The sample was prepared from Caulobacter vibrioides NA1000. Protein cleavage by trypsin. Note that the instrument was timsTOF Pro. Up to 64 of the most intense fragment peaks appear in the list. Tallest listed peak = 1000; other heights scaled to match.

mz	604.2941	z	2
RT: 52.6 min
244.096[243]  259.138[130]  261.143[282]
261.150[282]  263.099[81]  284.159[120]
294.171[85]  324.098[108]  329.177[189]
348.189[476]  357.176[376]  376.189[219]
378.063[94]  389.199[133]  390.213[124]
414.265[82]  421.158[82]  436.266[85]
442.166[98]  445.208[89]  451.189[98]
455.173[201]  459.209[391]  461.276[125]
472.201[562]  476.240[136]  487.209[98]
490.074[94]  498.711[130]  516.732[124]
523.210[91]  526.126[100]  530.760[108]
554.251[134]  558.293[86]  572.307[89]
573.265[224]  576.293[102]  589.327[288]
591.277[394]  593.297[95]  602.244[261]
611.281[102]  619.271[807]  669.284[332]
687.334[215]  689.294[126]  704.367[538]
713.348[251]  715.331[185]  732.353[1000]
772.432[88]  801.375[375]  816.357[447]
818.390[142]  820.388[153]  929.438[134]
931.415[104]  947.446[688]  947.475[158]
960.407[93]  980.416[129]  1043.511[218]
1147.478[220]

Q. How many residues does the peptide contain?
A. 10 residues long.

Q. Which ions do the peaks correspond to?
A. 732.353 -> b6; 619.271 -> b5; 947.446 -> b8; 472.201 -> b4; 348.189 -> int. FLS; 591.277 -> a5; 459.209 -> y4-NH3; 357.176 -> b3; 801.375 -> b7-H2O; 589.327 -> y5; 261.143 -> y2; 602.244 -> b5-NH3; 244.096 -> b2; 1043.511 -> b9-NH3; 455.173 -> b4-NH3; 329.177 -> a3; 715.331 -> b6-NH3; 947.475 -> y8-NH3; 476.240 -> y4; 929.438 -> b8-H2O; 389.199 -> y3

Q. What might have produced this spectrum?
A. DQLDFLSQIE, 0.99

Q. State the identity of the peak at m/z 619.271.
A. The annotation at m/z 619.271 is b5, which stands for the first 5 residues (DQLDF), charge 1+.

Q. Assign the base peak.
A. Ion: b6. m/z: 732.353. Corresponds to the first 6 residues (DQLDFL), charge 1+.